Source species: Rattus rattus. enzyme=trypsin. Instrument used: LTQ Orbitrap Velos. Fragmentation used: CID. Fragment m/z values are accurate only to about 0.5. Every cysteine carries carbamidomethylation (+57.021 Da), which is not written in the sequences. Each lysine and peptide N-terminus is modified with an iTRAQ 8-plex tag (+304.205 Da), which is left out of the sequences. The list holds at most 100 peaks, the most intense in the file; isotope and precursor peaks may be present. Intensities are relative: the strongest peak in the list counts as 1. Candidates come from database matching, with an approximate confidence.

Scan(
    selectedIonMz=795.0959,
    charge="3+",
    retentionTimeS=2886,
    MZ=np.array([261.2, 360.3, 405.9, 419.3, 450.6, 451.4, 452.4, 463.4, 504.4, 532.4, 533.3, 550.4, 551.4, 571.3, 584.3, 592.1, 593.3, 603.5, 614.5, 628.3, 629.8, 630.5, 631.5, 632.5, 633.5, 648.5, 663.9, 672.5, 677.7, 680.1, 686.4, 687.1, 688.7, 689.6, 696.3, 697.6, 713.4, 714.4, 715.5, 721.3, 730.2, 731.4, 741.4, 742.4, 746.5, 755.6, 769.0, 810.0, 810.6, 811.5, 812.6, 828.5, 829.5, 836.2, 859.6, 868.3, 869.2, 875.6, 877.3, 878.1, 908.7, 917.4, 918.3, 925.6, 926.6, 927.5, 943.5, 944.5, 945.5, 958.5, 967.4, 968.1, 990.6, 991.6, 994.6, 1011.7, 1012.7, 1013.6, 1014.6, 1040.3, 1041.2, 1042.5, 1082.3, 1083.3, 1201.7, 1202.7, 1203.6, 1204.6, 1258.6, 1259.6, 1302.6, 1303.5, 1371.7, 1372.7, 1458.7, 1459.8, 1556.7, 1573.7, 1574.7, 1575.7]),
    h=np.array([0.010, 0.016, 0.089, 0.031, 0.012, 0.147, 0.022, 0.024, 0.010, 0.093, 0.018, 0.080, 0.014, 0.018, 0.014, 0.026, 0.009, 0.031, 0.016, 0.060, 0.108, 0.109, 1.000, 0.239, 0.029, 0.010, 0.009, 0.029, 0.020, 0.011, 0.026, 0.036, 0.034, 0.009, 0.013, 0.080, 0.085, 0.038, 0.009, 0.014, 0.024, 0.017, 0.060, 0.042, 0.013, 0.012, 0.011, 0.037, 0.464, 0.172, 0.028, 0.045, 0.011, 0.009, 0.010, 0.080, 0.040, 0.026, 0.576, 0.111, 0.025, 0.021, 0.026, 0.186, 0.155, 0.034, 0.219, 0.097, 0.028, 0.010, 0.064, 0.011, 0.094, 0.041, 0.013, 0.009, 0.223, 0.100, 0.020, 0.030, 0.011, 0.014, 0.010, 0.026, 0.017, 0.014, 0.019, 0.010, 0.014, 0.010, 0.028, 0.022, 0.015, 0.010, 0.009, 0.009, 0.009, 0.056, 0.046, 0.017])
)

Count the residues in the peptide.
Number of residues: 16.

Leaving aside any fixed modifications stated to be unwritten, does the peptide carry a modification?
Yes, the peptide has oxidation on M5.

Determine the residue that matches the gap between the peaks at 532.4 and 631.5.
The spacing comes out at 99.1. That corresponds to valine (V), residue mass 99.1.

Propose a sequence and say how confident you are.
NLVPM[Oxidation]DPNGLSDPYVK - very high, 99%

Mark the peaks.
451.4 (y1) | 550.4 (y2) | 713.4 (y3) | 810.6 (y4) | 405.9 (y4^2) | 925.6 (y5) | 463.4 (y5^2) | 1012.7 (y6) | 592.1 (y8^2) | 697.6 (y10^2) | 828.5 (y12^2) | 877.3 (y13^2) | 419.3 (b1) | 532.4 (b2) | 631.5 (b3) | 875.6 (b5) | 990.6 (b6) | 1201.7 (b8) | 629.8 (b9^2) | 686.4 (b10^2) | 1573.7 (b12) | 603.5 (a3) | 452.4 (y1 M+1) | 533.3 (b2 M+1) | 551.4 (y2 M+1) | 632.5 (b3 M+1) | 714.4 (y3 M+1) | 811.5 (y4 M+1) | 991.6 (b6 M+1) | 1013.6 (y6 M+1) | 1202.7 (b8 M+1) | 1574.7 (b12 M+1)

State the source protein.
Protein kinase C beta type (Prkcb, P68403, Rattus norvegicus), residues 182 to 197; number of other genes with the same peptide: 1.